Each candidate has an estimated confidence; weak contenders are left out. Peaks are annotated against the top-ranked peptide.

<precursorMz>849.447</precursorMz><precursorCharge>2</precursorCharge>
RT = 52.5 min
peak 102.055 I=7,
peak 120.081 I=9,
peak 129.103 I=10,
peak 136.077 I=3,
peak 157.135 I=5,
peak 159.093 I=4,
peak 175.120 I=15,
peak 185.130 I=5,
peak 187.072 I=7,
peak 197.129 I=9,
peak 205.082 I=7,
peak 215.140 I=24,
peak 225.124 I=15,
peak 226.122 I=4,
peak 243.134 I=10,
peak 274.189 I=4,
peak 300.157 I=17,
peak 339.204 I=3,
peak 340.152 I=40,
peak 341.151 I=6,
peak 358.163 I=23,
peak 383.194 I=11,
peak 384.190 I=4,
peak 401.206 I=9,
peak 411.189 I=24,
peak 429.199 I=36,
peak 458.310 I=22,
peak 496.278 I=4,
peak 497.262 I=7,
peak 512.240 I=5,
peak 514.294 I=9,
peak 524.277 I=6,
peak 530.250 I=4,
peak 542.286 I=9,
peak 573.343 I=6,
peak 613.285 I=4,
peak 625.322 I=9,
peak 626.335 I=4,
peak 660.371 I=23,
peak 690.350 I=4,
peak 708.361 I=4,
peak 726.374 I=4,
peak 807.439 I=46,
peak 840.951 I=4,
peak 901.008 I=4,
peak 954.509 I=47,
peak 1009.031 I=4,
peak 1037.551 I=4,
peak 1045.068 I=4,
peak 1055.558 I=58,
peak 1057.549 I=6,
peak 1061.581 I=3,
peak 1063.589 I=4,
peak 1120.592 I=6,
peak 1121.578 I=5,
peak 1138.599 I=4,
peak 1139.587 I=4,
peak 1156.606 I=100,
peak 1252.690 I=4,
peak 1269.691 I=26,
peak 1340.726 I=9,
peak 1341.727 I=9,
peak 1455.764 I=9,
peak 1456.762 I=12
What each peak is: 175.120 y1, 274.189 y2, 458.310 y4, 573.343 y5, 660.371 y6, 807.439 y7, 954.509 y8, 1055.558 y9, 1156.606 y10, 1269.691 y11, 1340.726 y12, 1455.764 y13, 243.134 b2, 358.163 b3, 429.199 b4, 542.286 b5, 1037.551 y9-18, 1138.599 y10-18, 1139.587 y10-17, 225.124 b2-18, 340.152 b3-18, 411.189 b4-18, 524.277 b5-18, 625.322 b6-18, 726.374 b7-18, 102.055 a1, 215.140 a2, 401.206 a4, 157.135 int AL-28, 185.130 int AL, 187.072 int DA, 300.157 int LDA, 120.081 immonium F, 1341.727 y12+i, 1456.762 y13+i
Peptide: ELDALTTFFSDALVR
Match confidence: 99%
Alternative assignments: nothing close
Modifications: none
Chemical formula: C77H120N18O25
Explained intensity: 82%
Bond coverage: 12 of 14
Measured neutral mass: 1696.879 Da
Order not fixed by the main ion series: E1-L2, A12-L13

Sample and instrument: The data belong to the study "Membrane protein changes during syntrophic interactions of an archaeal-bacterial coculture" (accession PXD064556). Species in the dataset: Nitratidesulfovibrio vulgaris str. Hildenborough and Methanococcus maripaludis S2. Experimental condition: material: whole cells; medium: CCMA medium, anaerobic, 37 °C; time: stationary phase. The peptides result from digestion with trypsin. Spectra were acquired by HCD fragmentation; the instrument was Orbitrap Exploris 480.